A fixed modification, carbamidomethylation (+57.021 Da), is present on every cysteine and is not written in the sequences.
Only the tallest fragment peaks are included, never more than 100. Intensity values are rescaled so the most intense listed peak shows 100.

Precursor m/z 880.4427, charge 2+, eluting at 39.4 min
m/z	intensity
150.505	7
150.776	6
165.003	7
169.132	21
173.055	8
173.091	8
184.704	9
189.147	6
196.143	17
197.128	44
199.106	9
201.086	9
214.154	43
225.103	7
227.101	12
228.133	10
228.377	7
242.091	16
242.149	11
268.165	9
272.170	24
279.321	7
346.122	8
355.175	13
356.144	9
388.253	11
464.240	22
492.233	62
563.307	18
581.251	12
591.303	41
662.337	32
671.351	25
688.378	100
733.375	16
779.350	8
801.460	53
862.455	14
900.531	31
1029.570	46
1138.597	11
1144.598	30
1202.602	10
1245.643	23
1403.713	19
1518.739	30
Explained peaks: y6 = 688.378, y7 = 801.460, y8 = 900.531, y9 = 1029.570, y10 = 1144.598, y11 = 1245.643, y13 = 1403.713, y14 = 1518.739, b2 = 242.149, y6-NH3 = 671.351, a2 = 214.154, DG internal = 173.055, TDE internal = 346.122
Suggested sequence: QIDGTTDEVLPMGSIR(me2)
How sure: likely, 80%

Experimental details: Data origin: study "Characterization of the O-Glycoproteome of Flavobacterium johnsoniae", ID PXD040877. Species: Flavobacterium johnsoniae UW101. Conditions of this sample: strain: UW101; material: soluble fraction; extract: SDS-PAGE gel bands, trypsin digest. Digest: trypsin. Instrument for these spectra: Orbitrap Fusion Lumos.